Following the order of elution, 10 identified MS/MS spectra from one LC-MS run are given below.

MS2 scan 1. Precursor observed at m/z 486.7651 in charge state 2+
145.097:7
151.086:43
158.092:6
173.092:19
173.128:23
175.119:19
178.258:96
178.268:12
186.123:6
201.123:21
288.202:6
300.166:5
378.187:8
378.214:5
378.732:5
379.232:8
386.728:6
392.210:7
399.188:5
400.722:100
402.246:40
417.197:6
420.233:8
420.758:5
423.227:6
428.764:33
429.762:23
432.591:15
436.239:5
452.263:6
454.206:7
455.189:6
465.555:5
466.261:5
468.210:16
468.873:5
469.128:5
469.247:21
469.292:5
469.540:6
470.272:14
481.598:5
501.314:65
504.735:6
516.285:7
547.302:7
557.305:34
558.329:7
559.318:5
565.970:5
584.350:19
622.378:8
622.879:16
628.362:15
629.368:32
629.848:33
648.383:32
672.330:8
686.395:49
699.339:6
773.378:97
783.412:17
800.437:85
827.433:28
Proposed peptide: TANGQVNLR
Match confidence: 99%
Lower-ranked matches: none close
Ions assigned: 400.72 -> y7++, 800.44 -> y7+, 501.31 -> y4+, 686.40 -> y6+, 402.25 -> y3+, 629.37 -> y5+, 175.12 -> y1+, 173.09 -> b2+, 783.41 -> y7-NH3+, 454.21 -> b5-H2O+, 392.21 -> y7-NH3++, 145.10 -> a2+, 288.20 -> y2+, 455.19 -> b5-NH3+, 158.09 -> y1-NH3+, 436.24 -> y8++

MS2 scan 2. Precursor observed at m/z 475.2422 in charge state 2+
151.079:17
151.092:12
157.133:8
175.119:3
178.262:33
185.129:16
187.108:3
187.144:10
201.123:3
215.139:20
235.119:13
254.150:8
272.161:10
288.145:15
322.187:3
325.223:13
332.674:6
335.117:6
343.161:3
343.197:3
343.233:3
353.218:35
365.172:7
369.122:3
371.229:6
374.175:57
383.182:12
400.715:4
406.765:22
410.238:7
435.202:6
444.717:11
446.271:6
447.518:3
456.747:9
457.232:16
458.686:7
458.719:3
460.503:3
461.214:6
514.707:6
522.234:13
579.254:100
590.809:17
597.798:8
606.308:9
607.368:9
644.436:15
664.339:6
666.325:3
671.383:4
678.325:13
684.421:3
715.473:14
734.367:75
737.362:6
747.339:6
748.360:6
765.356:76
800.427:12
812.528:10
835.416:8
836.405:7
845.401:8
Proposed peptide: IASVGSREM
Match confidence: 99%
Lower-ranked matches: none close
Ions assigned: 579.25 -> y5+, 765.36 -> y7+, 374.18 -> y7-H2O++, 353.22 -> b4-H2O+, 185.13 -> b2+, 678.33 -> y6+, 522.23 -> y4+, 383.18 -> y7++, 800.43 -> b8+, 272.16 -> b3+, 157.13 -> a2+, 254.15 -> b3-H2O+, 410.24 -> b5-H2O+, 747.34 -> y7-H2O+, 435.20 -> y3+, 371.23 -> b4+, 400.72 -> b8++, 671.38 -> b7+, 343.23 -> a4+, 187.11 -> int(SV)

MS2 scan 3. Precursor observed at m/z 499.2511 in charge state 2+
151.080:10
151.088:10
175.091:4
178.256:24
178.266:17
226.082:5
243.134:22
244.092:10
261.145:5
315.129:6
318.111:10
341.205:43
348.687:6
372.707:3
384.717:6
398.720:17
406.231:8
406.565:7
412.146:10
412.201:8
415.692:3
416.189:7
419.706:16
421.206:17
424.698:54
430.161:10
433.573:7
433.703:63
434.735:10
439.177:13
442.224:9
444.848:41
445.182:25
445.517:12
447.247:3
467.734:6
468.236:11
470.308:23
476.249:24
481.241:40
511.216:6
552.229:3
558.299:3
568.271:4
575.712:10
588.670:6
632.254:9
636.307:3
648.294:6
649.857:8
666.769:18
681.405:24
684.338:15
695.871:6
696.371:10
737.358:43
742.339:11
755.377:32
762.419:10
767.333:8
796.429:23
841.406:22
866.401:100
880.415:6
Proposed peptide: GVVDHQTEL
Match confidence: 99%
Lower-ranked matches: none close
Ions assigned: 866.40 -> b8+, 433.70 -> b8++, 424.70 -> b8-H2O++, 737.36 -> b7+, 841.41 -> y7+, 243.13 -> y2-H2O+, 421.21 -> y7++, 742.34 -> y6+, 412.20 -> y7-H2O++, 261.15 -> y2+, 636.31 -> b6+

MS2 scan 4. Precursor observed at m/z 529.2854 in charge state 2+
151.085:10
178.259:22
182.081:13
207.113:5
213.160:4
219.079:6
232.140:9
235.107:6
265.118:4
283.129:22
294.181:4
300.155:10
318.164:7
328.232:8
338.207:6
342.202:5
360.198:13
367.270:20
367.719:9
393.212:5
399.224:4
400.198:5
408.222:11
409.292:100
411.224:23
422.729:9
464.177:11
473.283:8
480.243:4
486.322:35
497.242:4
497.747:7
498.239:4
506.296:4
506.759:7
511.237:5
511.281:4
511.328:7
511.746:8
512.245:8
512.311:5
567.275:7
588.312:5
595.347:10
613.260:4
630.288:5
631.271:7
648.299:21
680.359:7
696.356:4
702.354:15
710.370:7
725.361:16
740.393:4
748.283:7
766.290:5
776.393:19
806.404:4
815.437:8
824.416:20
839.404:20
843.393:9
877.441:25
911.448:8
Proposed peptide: EIINDLQGR
Match confidence: 90%
Lower-ranked matches: none close
Ions assigned: 702.35 -> y6+, 360.20 -> y3+, 408.22 -> y7++, 232.14 -> y2+, 473.28 -> y4+, 815.44 -> y7+, 567.28 -> b5-H2O+, 680.36 -> b6-H2O+, 338.21 -> b3-H2O+, 588.31 -> y5+

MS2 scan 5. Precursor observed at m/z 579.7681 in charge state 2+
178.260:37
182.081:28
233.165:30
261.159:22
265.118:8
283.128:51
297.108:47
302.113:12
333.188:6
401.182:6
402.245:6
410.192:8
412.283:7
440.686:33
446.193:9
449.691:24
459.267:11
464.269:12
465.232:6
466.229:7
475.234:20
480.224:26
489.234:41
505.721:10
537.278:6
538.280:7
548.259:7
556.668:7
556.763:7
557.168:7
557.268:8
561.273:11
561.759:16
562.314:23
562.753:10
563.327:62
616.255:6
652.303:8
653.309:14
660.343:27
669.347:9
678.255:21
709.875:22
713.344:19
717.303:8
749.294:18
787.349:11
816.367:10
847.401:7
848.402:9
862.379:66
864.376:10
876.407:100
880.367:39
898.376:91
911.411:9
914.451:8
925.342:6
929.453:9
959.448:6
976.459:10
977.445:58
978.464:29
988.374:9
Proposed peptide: FLPHM(ox)AYTY
Match confidence: 99%
Lower-ranked matches: none close
Ions assigned: 876.41 -> b7+, 898.38 -> y7+, 283.13 -> y2+, 489.23 -> b8++, 880.37 -> y7-H2O+, 440.69 -> y7-H2O++, 233.17 -> a2+, 182.08 -> y1+, 480.22 -> b8-H2O++, 449.69 -> y7++, 261.16 -> b2+, 713.34 -> b6+, 446.19 -> y3+, 717.30 -> int(PHM(ox)AYT), 265.12 -> y2-H2O+, 959.45 -> b8-H2O+, 616.26 -> int(PHM(ox)AY)

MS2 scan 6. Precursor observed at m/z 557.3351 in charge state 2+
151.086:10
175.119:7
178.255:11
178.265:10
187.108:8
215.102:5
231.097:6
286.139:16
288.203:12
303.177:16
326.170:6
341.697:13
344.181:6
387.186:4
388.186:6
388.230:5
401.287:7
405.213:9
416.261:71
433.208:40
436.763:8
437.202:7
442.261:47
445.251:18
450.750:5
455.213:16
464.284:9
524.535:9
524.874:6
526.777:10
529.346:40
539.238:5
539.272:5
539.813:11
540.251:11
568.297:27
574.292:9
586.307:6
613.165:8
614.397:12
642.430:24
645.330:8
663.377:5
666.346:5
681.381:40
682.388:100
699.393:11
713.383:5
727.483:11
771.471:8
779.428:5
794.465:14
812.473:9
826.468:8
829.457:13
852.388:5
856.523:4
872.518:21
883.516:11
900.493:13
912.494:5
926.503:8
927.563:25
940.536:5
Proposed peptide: SVAEINVLIR
Match confidence: 90%
Lower-ranked matches: none close
Ions assigned: 927.56 -> y8+, 288.20 -> y2+, 614.40 -> y5+, 727.48 -> y6+, 464.28 -> y8++, 187.11 -> b2+, 826.47 -> b8+, 175.12 -> y1+, 401.29 -> y3+, 713.38 -> b7+, 856.52 -> y7+, 387.19 -> b4+
Likely also present: EITELILQR, charge 2, m/z 557.83; its peaks: 303.18 -> y2+, 344.18 -> b3+, 416.26 -> y3+, 529.35 -> y4+, 586.31 -> b5+, 642.43 -> y5+, 699.39 -> b6+, 771.47 -> y6+, 812.47 -> b7+, 872.52 -> y7+, 940.54 -> b8+

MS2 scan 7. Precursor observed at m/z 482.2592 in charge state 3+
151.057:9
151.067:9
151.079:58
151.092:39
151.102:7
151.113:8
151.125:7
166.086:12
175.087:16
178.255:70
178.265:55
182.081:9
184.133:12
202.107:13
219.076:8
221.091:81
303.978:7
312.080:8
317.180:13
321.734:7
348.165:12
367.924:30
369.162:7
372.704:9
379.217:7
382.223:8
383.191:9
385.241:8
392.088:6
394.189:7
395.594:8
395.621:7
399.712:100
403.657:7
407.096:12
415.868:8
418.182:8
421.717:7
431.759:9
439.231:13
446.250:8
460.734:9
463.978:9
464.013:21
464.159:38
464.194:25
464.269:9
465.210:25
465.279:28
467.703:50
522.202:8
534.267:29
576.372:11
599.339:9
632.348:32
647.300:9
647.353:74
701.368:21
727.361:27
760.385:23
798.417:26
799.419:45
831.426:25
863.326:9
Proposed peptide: RVYDIPPKFFY
Match confidence: 90%
Lower-ranked matches: none close
Ions assigned: 399.71 -> y6++, 647.35 -> b5+, 632.35 -> b10++, 534.27 -> b4+, 798.42 -> y6+, 701.37 -> y5+, 372.70 -> b6++, 182.08 -> y1+

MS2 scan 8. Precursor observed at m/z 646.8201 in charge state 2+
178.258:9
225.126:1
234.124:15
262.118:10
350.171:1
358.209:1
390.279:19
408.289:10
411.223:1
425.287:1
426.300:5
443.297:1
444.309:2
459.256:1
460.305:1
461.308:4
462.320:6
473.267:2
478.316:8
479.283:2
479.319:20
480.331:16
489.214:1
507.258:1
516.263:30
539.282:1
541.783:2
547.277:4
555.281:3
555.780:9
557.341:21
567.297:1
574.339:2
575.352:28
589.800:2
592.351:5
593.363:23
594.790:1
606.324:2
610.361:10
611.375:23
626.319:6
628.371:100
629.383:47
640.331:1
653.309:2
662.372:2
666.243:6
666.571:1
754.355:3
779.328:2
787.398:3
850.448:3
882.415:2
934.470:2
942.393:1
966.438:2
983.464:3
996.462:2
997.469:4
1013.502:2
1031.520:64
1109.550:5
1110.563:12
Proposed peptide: NFPFFTQTKY
Match confidence: 99%
Lower-ranked matches: none close
Ions assigned: 1031.52 -> y8+, 516.26 -> y8++, 234.12 -> a2+, 262.12 -> b2+, 547.28 -> b9-H2O++, 787.40 -> y6+, 983.46 -> b8+, 754.36 -> b6+, 589.80 -> y9++, 934.47 -> y7+, 653.31 -> b5+, 966.44 -> b8-NH3+, 1013.50 -> y8-H2O+, 882.42 -> b7+, 539.28 -> y4+, 507.26 -> y8-H2O++, 358.21 -> int(QTK), 489.21 -> b4-NH3+, 411.22 -> y3+, 640.33 -> y5+, 459.26 -> int(TQTK)

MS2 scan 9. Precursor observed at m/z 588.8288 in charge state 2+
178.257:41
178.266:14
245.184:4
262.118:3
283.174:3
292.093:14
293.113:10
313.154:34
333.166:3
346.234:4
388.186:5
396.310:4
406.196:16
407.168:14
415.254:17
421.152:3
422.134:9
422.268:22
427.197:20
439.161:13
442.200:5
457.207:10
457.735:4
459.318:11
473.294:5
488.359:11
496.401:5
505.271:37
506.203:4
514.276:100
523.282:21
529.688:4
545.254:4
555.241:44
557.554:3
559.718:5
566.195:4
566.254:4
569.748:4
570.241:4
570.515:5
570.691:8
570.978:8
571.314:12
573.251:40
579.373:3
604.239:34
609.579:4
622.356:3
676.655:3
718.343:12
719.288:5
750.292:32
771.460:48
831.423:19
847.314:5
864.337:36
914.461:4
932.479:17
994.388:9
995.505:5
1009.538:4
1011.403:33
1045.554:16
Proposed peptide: EYLPSQITIL
Match confidence: 99%
Lower-ranked matches: none close
Ions assigned: 771.46 -> y7+, 831.42 -> b7+, 932.48 -> b8+, 406.20 -> b3+, 1045.55 -> b9+, 718.34 -> b6+, 459.32 -> y4+, 293.11 -> b2+, 388.19 -> b3-H2O+, 914.46 -> b8-H2O+, 245.18 -> y2+, 346.23 -> y3+

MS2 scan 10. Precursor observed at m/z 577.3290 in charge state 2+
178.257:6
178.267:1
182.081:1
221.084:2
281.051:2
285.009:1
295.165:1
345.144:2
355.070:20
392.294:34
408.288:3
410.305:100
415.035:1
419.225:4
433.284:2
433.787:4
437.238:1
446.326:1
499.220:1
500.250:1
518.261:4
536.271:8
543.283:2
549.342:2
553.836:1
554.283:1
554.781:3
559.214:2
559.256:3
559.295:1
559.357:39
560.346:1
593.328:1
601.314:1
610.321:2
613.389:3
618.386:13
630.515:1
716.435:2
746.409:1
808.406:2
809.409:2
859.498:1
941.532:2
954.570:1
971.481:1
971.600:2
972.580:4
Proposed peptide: SFTSLPILLY
Match confidence: 90%
Lower-ranked matches: none close
Ions assigned: 618.39 -> y5+, 536.27 -> b5+, 518.26 -> b5-H2O+, 972.58 -> b9+, 295.17 -> y2+, 746.41 -> b7+, 182.08 -> y1+, 954.57 -> b9-H2O+, 859.50 -> b8+
Likely also present: FVLSLGVAALY, charge 2, m/z 576.84; its peaks: 437.24 -> y4+, 560.35 -> b5+, 593.33 -> y6+, 716.44 -> b7+

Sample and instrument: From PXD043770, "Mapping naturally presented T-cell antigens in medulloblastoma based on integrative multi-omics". The biological material was derived from Homo sapiens. The sample: material: brain tumor tissue; clinical group: medulloblastoma; extract: HLA class I immunoprecipitation (W6/32). The peptides under study were measured in the absence of a protease digestion step. MS2 spectra: CID, acquired on Orbitrap Fusion Lumos.